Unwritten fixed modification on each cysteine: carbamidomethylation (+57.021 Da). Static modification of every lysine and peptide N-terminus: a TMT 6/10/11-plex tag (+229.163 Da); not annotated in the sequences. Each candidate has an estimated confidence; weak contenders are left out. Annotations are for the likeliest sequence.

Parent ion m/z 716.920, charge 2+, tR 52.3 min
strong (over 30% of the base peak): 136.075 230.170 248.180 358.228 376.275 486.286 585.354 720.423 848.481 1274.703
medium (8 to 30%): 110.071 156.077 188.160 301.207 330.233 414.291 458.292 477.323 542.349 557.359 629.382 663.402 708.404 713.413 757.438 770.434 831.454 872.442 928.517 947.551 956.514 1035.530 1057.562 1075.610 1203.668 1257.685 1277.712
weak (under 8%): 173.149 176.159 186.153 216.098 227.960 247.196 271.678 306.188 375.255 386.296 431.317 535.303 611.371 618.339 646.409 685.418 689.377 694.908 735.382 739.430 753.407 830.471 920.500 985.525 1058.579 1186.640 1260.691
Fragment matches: 376.275 = y1; 477.323 = y2; 663.402 = y3; 720.423 = y4; 848.481 = y5; 947.551 = y6; 1075.610 = y7; 358.228 = b1; 486.286 = b2; 585.354 = b3; 713.413 = b4; 770.434 = b5; 956.514 = b6; 1057.562 = b7; 830.471 = y5-18; 831.454 = y5-17; 1058.579 = y7-17; 753.407 = b5-17; 330.233 = a1; 458.292 = a2; 557.359 = a3; 685.418 = a4; 928.517 = a6; 708.404 = precursor-17^2; 230.170 = whole tag
Match: QQVQGWTK
Chance of being right: 0.99
Modified residues: only the fixed ones
Molecular formula: C59[13C]8H107N15[15N]2O17
Monoisotopic mass: 1431.8240 Da
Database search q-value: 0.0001
Protein: Protein argonaute-2 (AGO2, Q9VUQ5)
Organism: Drosophila melanogaster
Neutral mass: 1431.825 Da

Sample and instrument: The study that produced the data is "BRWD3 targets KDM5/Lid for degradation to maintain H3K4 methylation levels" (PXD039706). The sample under study is from Drosophila melanogaster. Sample conditions: material: embryos; time: 18-24 h after egg laying; extract: anti-HA immunoprecipitation; mixed conditions: BRWD3-HA IP and Oregon-R control IP, 3 replicates each. Cleaved with trypsin. MS instrument: Orbitrap Fusion | fragmentation: HCD.